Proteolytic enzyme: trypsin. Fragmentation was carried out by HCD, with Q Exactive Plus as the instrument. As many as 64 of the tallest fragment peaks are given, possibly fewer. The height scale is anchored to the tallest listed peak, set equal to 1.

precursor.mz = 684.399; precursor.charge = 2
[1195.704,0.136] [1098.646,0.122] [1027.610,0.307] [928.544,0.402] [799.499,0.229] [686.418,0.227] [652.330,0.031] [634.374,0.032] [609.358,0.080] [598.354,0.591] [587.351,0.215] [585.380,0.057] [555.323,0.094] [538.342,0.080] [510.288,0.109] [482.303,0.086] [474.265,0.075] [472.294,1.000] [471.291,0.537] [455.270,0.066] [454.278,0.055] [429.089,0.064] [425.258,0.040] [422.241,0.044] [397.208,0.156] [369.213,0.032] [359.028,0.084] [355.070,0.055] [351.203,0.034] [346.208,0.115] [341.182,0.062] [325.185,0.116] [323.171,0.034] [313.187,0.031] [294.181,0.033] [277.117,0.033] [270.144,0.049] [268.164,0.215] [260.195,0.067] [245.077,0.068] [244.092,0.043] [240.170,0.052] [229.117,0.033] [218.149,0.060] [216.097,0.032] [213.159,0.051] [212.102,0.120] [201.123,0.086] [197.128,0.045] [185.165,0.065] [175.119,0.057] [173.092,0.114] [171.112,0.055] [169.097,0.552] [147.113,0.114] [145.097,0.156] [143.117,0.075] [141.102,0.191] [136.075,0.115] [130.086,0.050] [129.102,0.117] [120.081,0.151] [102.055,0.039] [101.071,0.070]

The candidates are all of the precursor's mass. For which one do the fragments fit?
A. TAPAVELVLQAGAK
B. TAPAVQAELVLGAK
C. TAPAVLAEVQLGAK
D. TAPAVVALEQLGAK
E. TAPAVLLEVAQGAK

A, sequence TAPAVELVLQAGAK.

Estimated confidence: 0.99
Fragment matches: 598.354 y12^2+ | 928.544 y9 | 1027.610 y10 | 799.499 y8 | 686.418 y7 | 268.164 PAV internal | 587.351 y6 | 145.097 a2 | 397.208 PAVE internal | 1195.704 y12 | 1098.646 y11 | 129.102 y1-H2O | 346.208 y4 | 147.113 y1 | 173.092 b2 | 510.288 PAVEL internal | 201.123 y2-NH3 | 609.358 PAVELV internal | 474.265 y5 | 101.071 immonium Q | 341.182 b4 | 218.149 y2 | 130.086 y1-NH3 | 270.144 b3 | 422.241 b5-H2O | 102.055 immonium E | 323.171 b4-H2O | 313.187 a4